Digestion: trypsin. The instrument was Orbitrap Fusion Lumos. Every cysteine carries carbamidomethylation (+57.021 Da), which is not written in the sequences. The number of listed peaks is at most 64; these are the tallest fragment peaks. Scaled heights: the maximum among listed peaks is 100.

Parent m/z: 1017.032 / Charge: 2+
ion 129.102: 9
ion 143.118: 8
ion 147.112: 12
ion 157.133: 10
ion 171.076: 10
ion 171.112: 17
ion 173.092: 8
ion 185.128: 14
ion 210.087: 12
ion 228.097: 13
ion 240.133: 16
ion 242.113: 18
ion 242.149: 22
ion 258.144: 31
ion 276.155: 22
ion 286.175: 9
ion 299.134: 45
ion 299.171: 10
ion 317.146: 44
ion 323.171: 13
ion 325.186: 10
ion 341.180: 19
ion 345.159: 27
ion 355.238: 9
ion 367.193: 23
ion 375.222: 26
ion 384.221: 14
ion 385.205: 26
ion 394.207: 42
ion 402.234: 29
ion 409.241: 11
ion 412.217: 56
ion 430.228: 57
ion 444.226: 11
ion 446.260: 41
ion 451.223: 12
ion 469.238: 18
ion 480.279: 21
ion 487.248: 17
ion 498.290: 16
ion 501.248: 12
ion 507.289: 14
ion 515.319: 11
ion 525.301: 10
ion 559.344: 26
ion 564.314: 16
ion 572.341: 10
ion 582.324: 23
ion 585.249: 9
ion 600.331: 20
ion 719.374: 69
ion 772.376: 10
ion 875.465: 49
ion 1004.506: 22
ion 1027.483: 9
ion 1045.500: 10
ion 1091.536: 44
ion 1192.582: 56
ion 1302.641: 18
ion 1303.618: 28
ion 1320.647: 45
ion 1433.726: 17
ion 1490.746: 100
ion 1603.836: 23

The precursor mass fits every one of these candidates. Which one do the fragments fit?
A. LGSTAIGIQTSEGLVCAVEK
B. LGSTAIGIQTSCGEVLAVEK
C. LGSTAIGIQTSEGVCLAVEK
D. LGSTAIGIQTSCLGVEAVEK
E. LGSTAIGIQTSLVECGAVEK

Option C. Tally of matched b and y ions: 16 for A, 16 for B, 18 for C, 15 for D and 15 for E.

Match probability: 99%
Assigned peaks: y_1-H2O 129.102, a_2 143.118, y_1 147.112, internal AI-CO 157.133, b_2 171.112, internal TA 173.092, internal AI 185.128, b_3-H2O 240.133, internal IQ 242.149, b_3 258.144, y_2 276.155, internal TAI 286.175, internal QTS-H2O 299.134, internal GIQ 299.171, internal QTS 317.146, b_4-H2O 341.180, internal CLA 345.159, y_3 375.222, a_5 402.234, b_5-H2O 412.217, b_5 430.228, internal VCLA 444.226, y_4 446.260, b_6-H2O 525.301, y_5 559.344, a_7 572.341, b_7-H2O 582.324, b_7 600.331, y_6 719.374, y_8 875.465, y_9 1004.506, y_10 1091.536, y_11 1192.582, y_12-H2O 1302.641, y_12-NH3 1303.618, y_12 1320.647, y_13 1433.726, y_14 1490.746, y_15 1603.836